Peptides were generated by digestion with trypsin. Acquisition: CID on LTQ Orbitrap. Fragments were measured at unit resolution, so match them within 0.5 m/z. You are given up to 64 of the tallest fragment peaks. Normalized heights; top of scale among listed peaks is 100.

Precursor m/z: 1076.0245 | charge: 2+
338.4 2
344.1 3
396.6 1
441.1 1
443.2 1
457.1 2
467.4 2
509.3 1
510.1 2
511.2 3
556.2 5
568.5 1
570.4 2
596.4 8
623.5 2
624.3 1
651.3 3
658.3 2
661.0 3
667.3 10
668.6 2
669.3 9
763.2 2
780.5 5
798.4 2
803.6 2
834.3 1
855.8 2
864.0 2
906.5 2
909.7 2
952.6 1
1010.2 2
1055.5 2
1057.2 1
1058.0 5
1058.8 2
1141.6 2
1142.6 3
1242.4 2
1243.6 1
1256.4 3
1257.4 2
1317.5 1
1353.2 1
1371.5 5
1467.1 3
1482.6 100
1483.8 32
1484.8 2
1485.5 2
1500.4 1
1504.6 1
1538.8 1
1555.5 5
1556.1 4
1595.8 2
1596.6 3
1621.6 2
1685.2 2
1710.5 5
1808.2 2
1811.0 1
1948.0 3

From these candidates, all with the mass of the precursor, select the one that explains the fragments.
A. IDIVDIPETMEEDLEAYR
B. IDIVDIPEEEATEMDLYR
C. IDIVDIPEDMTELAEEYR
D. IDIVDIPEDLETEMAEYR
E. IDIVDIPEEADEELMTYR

Final answer: C, IDIVDIPEDMTELAEEYR.

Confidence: fairly high
Peak identities:
556.2 → b5
596.4 → y4
651.3 → b6-H2O
667.3 → y5
669.3 → b6
763.2 → y6-NH3
780.5 → y6
798.4 → y13(2+)
1256.4 → y10
1257.4 → y10 isotope
1371.5 → b12
1482.6 → y12
1483.8 → y12 isotope
1555.5 → b14
1595.8 → y13
1596.6 → y13 isotope
1710.5 → y14